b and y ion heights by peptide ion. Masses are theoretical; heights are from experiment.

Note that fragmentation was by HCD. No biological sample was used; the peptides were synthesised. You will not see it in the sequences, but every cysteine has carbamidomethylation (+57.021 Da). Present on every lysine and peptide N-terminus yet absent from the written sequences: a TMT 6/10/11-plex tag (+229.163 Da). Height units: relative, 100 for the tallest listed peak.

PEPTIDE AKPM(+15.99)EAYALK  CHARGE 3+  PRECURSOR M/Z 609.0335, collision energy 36
301.207, int 29 b1+
329.736, int 76 b2++
376.276, int 92 y1+
378.263, int 6 b3++
451.780, int 7 b4++
489.360, int 81 y2+
516.302, int 31 b5++
551.820, int 35 b6++
560.397, int 100 y3+
584.318, int 3 y8++
633.352, int 18 b7++
658.465, int 33 b2+
668.870, int 22 b8++
723.460, int 75 y4+
762.947, int 4 y9++
794.497, int 63 y5+
923.540, int 25 y6+
1167.628, int 12 y8+
1449.818, int 20 b9+

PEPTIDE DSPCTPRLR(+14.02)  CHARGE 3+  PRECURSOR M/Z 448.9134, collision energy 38
189.135, int 35 y1+
278.190, int 10 y4++
302.219, int 9 y2+
328.714, int 2 y5++
345.197, int 24 b1+
408.729, int 2 y6++
432.229, int 100 b2+
457.255, int 20 y7++
500.771, int 78 y8++
522.261, int 9 b7++
529.282, int 2 b3+
555.373, int 7 y4+
578.803, int 2 b8++
656.420, int 2 y5+
689.313, int 13 b4+
790.360, int 4 b5+
816.451, int 1 y6+

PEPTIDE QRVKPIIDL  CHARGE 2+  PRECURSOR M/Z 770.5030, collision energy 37
247.129, int 3 y2+
358.229, int 4 b1+
485.832, int 17 b4++
514.330, int 6 b2+
534.358, int 7 b5++
570.350, int 2 y5+
590.900, int 38 b6++
591.892, int 1 y8++
613.398, int 4 b3+
647.442, int 26 b7++
704.956, int 100 b8++
927.608, int 2 y6+
970.656, int 3 b4+
1026.676, int 2 y7+
1180.793, int 2 b6+
1182.777, int 1 y8+

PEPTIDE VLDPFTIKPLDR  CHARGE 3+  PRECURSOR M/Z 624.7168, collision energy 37
175.119, int 1 y1+
329.239, int 13 b1+
429.274, int 9 y5++
442.323, int 6 b2+
485.816, int 3 y6++
536.340, int 2 y7++
557.350, int 67 b3+
654.402, int 6 b4+
658.400, int 100 y9++
715.914, int 3 y10++
772.456, int 7 y11++
801.471, int 5 b5+
849.516, int 2 b11++
857.541, int 21 y5+
902.518, int 6 b6+
970.625, int 2 y6+
1015.603, int 3 b7+
1071.672, int 2 y7+
1315.794, int 2 y9+

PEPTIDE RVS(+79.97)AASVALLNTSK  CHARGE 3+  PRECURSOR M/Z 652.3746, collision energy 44
193.639, int 16 b1++
243.174, int 5 b2++
326.673, int 25 b3++
362.191, int 15 b4++
376.276, int 100 y1+
386.271, int 19 b1+
397.710, int 48 b5++
441.226, int 11 b6++
463.308, int 88 y2+
485.340, int 5 b2+
490.760, int 4 b7++
526.279, int 22 b8++
564.355, int 48 y3+
582.821, int 2 b9++
652.393, int 12 y11++
678.398, int 53 y4+
791.482, int 19 y5+
794.412, int 2 b5+
904.567, int 5 y6+
975.604, int 3 y7+
980.513, int 2 b7+
1051.550, int 3 b8+

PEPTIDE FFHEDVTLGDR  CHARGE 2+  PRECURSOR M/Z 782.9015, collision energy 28
175.119, int 77 y1+
377.239, int 45 b1+
453.221, int 12 b5++
524.307, int 38 b2+
553.279, int 9 b7++
561.299, int 11 y5+
638.332, int 8 b9++
660.367, int 94 y6+
661.366, int 37 b3+
775.394, int 33 y7+
790.409, int 25 b4+
904.437, int 22 y8+
905.435, int 100 b5+
1004.504, int 10 b6+
1041.496, int 34 y9+
1105.552, int 9 b7+
1188.564, int 43 y10+
1218.636, int 10 b8+
1390.684, int 53 b10+

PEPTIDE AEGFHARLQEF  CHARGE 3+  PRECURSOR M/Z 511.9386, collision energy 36
166.086, int 48 y1+
301.207, int 16 b1+
386.203, int 18 b5++
421.722, int 5 b6++
430.250, int 32 b2+
450.738, int 10 y7++
487.271, int 100 b3+
499.772, int 35 b7++
556.314, int 21 b8++
620.343, int 54 b9++
634.340, int 96 b4+
684.865, int 16 b10++
692.373, int 18 y5+
763.410, int 81 y6+
771.399, int 7 b5+
900.469, int 28 y7+

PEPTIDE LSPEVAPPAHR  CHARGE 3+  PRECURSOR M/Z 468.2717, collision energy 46
175.119, int 41 y1+
192.111, int 1 y3++
240.638, int 10 y4++
289.164, int 5 y5++
312.178, int 8 y2+
343.254, int 44 b1+
383.215, int 12 y3+
430.286, int 90 b2+
480.268, int 60 y4+
527.339, int 3 b3+
577.320, int 39 y5+
648.358, int 8 y6+
656.382, int 100 b4+
747.426, int 2 y7+
755.450, int 8 b5+
826.487, int 1 b6+

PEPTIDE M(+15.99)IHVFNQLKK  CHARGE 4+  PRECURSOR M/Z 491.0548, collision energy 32
314.178, int 25 b3++
363.712, int 8 b4++
367.270, int 5 y2++
376.276, int 4 y1+
377.206, int 2 b1+
423.812, int 8 y3++
437.246, int 2 b5++
487.842, int 10 y4++
490.290, int 4 b2+
491.310, int 100 y8+++
494.268, int 2 b6++
544.863, int 31 y5++
558.297, int 1 b7++
618.397, int 50 y6++
627.349, int 8 b3+
667.932, int 11 y7++
726.417, int 1 b4+

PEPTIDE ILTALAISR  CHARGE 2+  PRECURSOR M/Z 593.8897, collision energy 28
175.119, int 58 y1+
262.151, int 9 y2+
343.254, int 88 b1+
446.272, int 9 y4+
456.338, int 28 b2+
557.386, int 18 b3+
559.356, int 11 y5+
628.423, int 20 b4+
630.393, int 16 y6+
731.441, int 57 y7+
741.507, int 40 b5+
812.544, int 67 b6+
844.525, int 100 y8+
925.628, int 34 b7+
1012.660, int 24 b8+

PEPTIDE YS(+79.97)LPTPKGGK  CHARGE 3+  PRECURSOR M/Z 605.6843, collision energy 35
376.276, int 6 y1+
393.234, int 30 b1+
433.297, int 6 y2+
472.818, int 89 y5++
490.319, int 20 y3+
523.342, int 7 y6++
560.232, int 6 b2+
571.869, int 100 y7++
628.411, int 39 y8++
673.316, int 3 b3+
711.910, int 3 y9++
847.577, int 3 y4+
944.629, int 13 y5+
1045.677, int 3 y6+
1142.730, int 5 y7+

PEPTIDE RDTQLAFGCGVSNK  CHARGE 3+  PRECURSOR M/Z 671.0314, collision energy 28
457.766, int 50 b6++
490.319, int 33 y2+
531.301, int 33 b7++
559.811, int 17 b8++
577.351, int 100 y3+
639.827, int 33 b9++
668.337, int 67 b10++
717.872, int 67 b11++
733.441, int 33 y5+
950.493, int 17 y7+

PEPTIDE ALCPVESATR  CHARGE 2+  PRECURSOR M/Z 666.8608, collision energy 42
175.119, int 100 y1+
276.167, int 5 y2+
301.207, int 62 b1+
347.204, int 5 y3+
414.291, int 35 b2+
434.236, int 32 y4+
563.278, int 11 y5+
574.322, int 65 b3+
662.347, int 3 y6+
671.375, int 2 b4+
759.400, int 20 y7+
770.443, int 13 b5+
899.486, int 7 b6+
919.430, int 9 y8+
986.518, int 4 b7+
1032.514, int 6 y9+